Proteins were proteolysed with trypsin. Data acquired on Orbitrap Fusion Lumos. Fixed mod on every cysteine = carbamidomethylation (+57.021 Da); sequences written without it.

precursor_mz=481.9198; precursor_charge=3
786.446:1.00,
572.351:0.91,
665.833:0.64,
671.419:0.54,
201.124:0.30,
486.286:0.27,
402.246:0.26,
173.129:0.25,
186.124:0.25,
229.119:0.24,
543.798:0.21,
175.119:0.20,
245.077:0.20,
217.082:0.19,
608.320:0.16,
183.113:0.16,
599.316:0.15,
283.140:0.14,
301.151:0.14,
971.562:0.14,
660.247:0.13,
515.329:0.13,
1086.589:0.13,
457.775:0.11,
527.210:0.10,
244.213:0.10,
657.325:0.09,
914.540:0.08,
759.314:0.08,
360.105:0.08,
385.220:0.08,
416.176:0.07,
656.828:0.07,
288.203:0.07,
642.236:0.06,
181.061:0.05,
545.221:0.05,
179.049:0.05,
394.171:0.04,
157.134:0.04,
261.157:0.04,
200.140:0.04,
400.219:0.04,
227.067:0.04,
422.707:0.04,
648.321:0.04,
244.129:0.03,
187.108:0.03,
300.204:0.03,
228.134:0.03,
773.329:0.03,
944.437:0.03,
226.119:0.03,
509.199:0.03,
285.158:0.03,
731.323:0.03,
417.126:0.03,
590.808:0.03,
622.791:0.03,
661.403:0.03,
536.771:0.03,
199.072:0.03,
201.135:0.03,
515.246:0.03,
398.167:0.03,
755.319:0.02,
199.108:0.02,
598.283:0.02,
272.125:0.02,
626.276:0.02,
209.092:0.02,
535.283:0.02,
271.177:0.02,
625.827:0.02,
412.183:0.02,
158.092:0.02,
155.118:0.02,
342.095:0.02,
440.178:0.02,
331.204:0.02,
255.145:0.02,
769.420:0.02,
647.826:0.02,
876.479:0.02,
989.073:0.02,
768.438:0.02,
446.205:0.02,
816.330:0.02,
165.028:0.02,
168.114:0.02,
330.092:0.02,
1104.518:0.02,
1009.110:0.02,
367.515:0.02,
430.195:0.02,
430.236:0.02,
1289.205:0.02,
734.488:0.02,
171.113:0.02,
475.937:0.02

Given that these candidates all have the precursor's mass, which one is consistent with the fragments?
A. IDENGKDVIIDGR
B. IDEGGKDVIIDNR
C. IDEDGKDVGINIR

C

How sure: very high
Assigned peaks: 175.119 -> y(1), 288.203 -> y(2), 402.246 -> y(3), 515.329 -> y(4), 572.351 -> y(5), 671.419 -> y(6), 786.446 -> y(7), 914.540 -> y(8), 457.775 -> y(8)++, 971.562 -> y(9), 486.286 -> y(9)++, 1086.589 -> y(10), 543.798 -> y(10)++, 608.320 -> y(11)++, 665.833 -> y(12)++, 229.119 -> b(2), 773.329 -> b(7), 158.092 -> y(1)-NH3, 271.177 -> y(2)-NH3, 385.220 -> y(3)-NH3, 768.438 -> y(7)-H2O, 769.420 -> y(7)-NH3, 535.283 -> y(10)-NH3++, 599.316 -> y(11)-H2O++, 656.828 -> y(12)-H2O++, 657.325 -> y(12)-NH3++, 755.319 -> b(7)-H2O, 201.124 -> a(2), 171.113 -> int(GI), 186.124 -> int(GK), 200.140 -> int(IN-CO), 217.082 -> int(DE-CO), 227.067 -> int(DE-H2O), 228.134 -> int(IN), 244.129 -> int(KD), 245.077 -> int(DE), 272.125 -> int(DVG), 285.158 -> int(GIN), 301.151 -> int(DGK), 342.095 -> int(DED-H2O), 360.105 -> int(DED), 400.219 -> int(GKDV), 416.176 -> int(DGKD), 417.126 -> int(DEDG), 430.195 -> int(EDGK)